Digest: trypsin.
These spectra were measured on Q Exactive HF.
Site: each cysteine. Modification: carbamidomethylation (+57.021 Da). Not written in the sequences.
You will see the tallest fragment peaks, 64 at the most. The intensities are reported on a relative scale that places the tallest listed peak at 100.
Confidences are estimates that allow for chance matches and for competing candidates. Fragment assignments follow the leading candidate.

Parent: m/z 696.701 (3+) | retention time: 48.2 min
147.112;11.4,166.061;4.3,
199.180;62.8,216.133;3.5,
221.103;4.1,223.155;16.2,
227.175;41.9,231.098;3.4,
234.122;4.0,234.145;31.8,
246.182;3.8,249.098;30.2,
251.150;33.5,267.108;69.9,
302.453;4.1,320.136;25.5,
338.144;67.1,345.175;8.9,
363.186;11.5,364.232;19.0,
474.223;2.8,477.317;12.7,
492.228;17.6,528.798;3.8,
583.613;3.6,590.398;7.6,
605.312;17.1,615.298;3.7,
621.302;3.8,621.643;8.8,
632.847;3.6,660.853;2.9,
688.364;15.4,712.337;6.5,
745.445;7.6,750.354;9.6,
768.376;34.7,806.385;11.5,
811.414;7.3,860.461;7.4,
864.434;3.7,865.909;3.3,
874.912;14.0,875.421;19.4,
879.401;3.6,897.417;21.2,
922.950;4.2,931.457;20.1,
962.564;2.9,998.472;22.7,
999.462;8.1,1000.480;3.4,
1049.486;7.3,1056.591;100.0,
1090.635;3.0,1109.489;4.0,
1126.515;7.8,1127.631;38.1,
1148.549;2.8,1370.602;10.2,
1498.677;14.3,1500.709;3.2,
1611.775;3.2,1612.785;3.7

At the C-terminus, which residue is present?
K (lysine).

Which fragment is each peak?
147.112 -> y1+ +K, 234.145 -> y2+ +S, 363.186 -> y3+ +E, 492.228 -> y4+ +E, 605.312 -> y5+ +L, 768.376 -> y6+ +Y, 897.417 -> y7+ +E, 998.472 -> y8+ +T, 1126.515 -> y9+ +Q, 1370.602 -> y11+ +ED, 1498.677 -> y12+ +K, 1611.775 -> y13+ +I, 806.385 -> y13++, 874.912 -> y14++ +H, 583.613 -> y14+++, 931.457 -> y15++ +L, 227.175 -> b2+ +II, 477.317 -> b4+ +LH, 590.398 -> b5+ +I, 962.564 -> b8+ +KED, 1090.635 -> b9+ +Q, 660.853 -> b11++ +TE, 216.133 -> y2-H2O+, 345.175 -> y3-H2O+, 474.223 -> y4-H2O+, 750.354 -> y6-H2O+, 879.401 -> y7-H2O+, 1109.489 -> y9-NH3+, 865.909 -> y14-H2O++, 922.950 -> y15-NH3++, 199.180 -> a2+, 223.155 -> int. LH-CO, 231.098 -> int. TE, 251.150 -> int. LH, 364.232 -> int. ILH, 875.421 -> y14++ iso1, 1612.785 -> y13+ iso1

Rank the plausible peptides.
{"IILHIKEDQTEYLEESK": "99%"}